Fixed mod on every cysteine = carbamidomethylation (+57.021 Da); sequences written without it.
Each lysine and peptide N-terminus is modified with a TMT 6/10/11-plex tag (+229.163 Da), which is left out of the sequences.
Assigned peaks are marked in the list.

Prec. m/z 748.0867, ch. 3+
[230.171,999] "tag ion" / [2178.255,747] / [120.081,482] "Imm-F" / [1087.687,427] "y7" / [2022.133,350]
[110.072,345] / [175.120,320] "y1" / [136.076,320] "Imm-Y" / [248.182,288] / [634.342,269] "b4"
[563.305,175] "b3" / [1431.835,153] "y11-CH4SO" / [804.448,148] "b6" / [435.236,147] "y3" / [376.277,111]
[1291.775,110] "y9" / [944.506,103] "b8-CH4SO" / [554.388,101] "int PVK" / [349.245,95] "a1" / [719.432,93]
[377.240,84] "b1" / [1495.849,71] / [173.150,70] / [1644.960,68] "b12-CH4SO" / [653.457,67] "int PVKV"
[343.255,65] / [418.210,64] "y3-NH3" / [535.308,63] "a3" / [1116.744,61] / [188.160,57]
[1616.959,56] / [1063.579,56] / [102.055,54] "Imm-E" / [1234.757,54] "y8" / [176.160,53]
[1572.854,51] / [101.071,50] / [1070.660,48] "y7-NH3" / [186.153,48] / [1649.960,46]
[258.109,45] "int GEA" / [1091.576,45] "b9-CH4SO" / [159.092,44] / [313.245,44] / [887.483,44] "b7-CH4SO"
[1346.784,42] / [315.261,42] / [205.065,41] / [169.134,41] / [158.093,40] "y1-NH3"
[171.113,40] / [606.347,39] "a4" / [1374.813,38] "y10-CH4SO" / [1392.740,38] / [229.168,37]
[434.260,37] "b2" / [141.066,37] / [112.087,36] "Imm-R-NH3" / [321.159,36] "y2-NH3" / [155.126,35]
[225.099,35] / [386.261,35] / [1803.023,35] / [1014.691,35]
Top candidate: FGEAIGM(+15.99)GFPVKVPYR (0.99)
Modified residues: oxidation on M7 | Intensity explained: 60% | Bond coverage: 10 of 15 | Measured neutral mass: 2241.238 Da | Stretches of unproven order: I5-G6, P10-V13, P14-Y15

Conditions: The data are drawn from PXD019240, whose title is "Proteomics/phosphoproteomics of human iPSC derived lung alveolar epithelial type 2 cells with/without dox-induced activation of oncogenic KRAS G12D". Species: Homo sapiens. Conditions of this sample: strain: iPSC line with NKX2-1 GFP and SFTPC tdTomato reporters; material: iPSC-derived alveolar epithelial type 2 cells; genotype: doxycycline-inducible KRAS G12D in AAVS1; extract: whole proteome; tmt mix: doxycycline vs vehicle. The enzyme used for digestion was trypsin. Data were collected on Q Exactive HF-X. The peak lists were processed by MaxQuant, which moves fragments of known charge to their 1+ m/z.